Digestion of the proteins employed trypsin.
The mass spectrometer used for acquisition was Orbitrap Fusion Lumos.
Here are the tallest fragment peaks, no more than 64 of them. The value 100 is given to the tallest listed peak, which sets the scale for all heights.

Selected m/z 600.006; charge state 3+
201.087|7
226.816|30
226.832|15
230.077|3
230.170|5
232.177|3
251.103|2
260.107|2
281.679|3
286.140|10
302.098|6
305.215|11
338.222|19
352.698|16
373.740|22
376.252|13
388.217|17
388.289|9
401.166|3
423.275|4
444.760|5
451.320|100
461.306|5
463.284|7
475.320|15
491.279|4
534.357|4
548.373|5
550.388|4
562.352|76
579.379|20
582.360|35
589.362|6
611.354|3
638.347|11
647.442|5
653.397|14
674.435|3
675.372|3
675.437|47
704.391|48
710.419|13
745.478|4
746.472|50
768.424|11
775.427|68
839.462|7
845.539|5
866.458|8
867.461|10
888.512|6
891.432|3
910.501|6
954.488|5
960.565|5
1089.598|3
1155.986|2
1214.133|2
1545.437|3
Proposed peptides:
* [+304.2071]-AVNDAIAEMQK[+304.2071] 0.99
Modified residues: a TMTpro tag on the N-terminus and a TMTpro tag on K11 | Explained intensity: 49% | Order not shown by the fragments: none
Fragment assignments: [(451.320, "y1"), (562.352, "y2-NH3"), (775.427, "b5"), (704.391, "b4"), (579.379, "y2"), (475.320, "b2"), (710.419, "y3"), (376.252, "b1"), (305.215, "whole tag"), (839.462, "y4"), (201.087, "int. AE"), (888.512, "b6"), (910.501, "y5"), (589.362, "b3"), (281.679, "y2-NH3^2"), (230.077, "int. ND"), (260.107, "int. MQ")]